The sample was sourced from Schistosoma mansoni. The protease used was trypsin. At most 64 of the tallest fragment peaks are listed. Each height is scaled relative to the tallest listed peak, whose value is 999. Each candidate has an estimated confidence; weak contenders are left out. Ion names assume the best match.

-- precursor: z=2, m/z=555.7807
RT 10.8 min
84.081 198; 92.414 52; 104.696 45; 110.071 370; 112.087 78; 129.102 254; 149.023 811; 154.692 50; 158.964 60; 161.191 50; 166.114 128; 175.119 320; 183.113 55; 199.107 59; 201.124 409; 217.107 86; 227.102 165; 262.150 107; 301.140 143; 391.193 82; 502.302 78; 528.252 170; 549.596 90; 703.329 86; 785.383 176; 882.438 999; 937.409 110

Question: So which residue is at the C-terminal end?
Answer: Arginine [R].

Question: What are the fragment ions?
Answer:
175.119  y1+
262.150  y2+
391.193  y3+
528.252  y4+
785.383  y6+
882.438  y7+
201.124  a2+
199.107  internal PE-CO
227.102  internal PE
84.081  immonium K-NH3
110.071  immonium H
112.087  immonium R-NH3

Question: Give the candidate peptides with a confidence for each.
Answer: EVPEKHESR
Reliability: confident
Alternative assignments: -